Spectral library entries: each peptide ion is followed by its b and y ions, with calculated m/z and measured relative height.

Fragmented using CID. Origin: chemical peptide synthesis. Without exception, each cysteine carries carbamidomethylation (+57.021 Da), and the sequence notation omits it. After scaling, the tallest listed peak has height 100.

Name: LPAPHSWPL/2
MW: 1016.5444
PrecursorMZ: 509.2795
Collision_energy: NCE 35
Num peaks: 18
211.144 4 b2
229.155 56 y2
282.181 2 b3
302.166 3 b6^2+
368.692 2 y6^2+
379.234 3 b4
395.206 3 b7^2+
404.211 3 y7^2+
415.234 5 y3
443.732 100 b8^2+
452.737 59 y8^2+
516.293 4 b5
603.325 3 b6
736.378 7 y6
789.404 58 b7
807.415 9 y7
886.457 21 b8
904.468 6 y8

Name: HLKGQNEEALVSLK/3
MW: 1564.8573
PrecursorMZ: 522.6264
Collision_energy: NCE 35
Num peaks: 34
223.652 15 y4^2+
251.150 32 b2
260.197 10 y2
280.194 7 y5^2+
282.666 6 b5^2+
315.713 1 y6^2+
339.688 8 b6^2+
347.229 37 y3
379.245 5 b3
404.209 16 b7^2+
436.267 17 b4
444.755 2 y8^2+
446.297 42 y4
468.730 34 b8^2+
501.777 8 y9^2+
504.249 31 b9^2+
559.381 43 y5
560.791 31 b10^2+
564.325 18 b5
565.806 6 y10^2+
610.325 22 b11^2+
630.419 100 y6
653.841 18 b12^2+
658.364 60 y12^2+
678.368 10 b6
710.383 9 b13^2+
714.906 89 y13^2+
759.461 86 y7
807.411 4 b7
888.504 19 y8
936.453 2 b8
1002.547 7 y9
1007.490 2 b9
1187.627 4 y11

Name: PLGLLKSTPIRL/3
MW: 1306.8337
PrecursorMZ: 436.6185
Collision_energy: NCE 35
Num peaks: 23
211.144 13 b2
249.674 20 y4^2+
268.166 3 b3
288.203 1 y2
300.197 3 y5^2+
311.718 3 b6^2+
355.234 3 b7^2+
381.250 11 b4
401.287 5 y3
405.758 8 b8^2+
407.761 7 y7^2+
464.303 6 y8^2+
494.334 20 b5
498.340 49 y4
520.845 2 y9^2+
549.356 100 y10^2+
588.877 2 b11^2+
599.388 13 y5
605.898 30 y11^2+
622.429 14 b6
686.420 23 y6
810.508 2 b8
814.515 1 y7

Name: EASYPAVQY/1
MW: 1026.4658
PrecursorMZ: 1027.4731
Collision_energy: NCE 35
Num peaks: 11
310.140 1 y2
409.208 1 y3
451.182 1 b4
480.245 3 y4
548.235 1 b5
577.298 100 y5
619.272 6 b6
718.341 37 b7
740.361 29 y6
827.393 19 y7
846.399 34 b8